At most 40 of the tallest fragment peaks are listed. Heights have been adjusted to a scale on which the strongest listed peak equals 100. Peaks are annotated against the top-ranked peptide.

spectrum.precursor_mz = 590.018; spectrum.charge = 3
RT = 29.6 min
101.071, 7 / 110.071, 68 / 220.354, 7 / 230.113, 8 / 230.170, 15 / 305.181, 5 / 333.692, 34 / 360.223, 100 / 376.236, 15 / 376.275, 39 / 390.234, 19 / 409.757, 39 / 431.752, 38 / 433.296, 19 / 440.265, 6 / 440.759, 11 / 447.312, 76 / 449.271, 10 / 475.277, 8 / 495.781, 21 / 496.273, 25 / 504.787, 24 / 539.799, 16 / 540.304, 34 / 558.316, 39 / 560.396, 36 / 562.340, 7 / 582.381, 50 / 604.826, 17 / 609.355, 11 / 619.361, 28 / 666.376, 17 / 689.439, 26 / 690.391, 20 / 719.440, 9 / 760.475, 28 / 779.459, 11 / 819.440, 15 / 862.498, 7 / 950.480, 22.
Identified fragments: {"y1": 376.275, "y2": 447.312, "y3": 560.396, "y4": 689.439, "y5": 760.475, "b2": 496.273, "b3": 609.355, "b3++": 305.181, "b4": 666.376, "b4++": 333.692, "b5": 779.459, "b5++": 390.234, "b6++": 440.759, "b7++": 504.787, "b8++": 540.304, "b9++": 604.826, "b6-H2O": 862.498, "b6-H2O++": 431.752, "b7-H2O++": 495.781, "TQ internal": 230.113, "Imm-Q": 101.071, "Imm-H": 110.071, "intact tag": 230.170}
Interpretation: [TMT6plex]-EHLGLTQAEIAK[TMT6plex], confident, 99%
PTMs: a TMT 6/10/11-plex tag on the N-terminus and a TMT 6/10/11-plex tag on K12
Matched intensity: 58%
Bonds covered: 10 of 11
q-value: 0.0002
From protein: Helix-turn-helix transcriptional regulator (E8L03_15480, A0ABX6NHY1)
Location: 65-76
Organism: Oceanidesulfovibrio marinus
Precursor neutral mass: 1767.032 Da
Residues whose order the peaks leave open: E1-H2
Probable co-eluting peptide: [TMT6plex]-APALHVMEAGEGK[TMT6plex], charge 3, m/z 590.00; its peaks: y2 433.296, y3 562.340, b4 582.381, y4 619.361, b5 719.440, y6 819.440, y7 950.480

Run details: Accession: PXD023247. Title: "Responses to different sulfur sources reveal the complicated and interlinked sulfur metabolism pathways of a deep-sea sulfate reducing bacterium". Sampled organism(s): Oceanidesulfovibrio marinus. Experimental condition: run type: fraction series; strain: CS1; material: cells. The proteins were cleaved with trypsin. The peptide ions were fragmented by HCD; the mass spectrometer was Q Exactive Plus.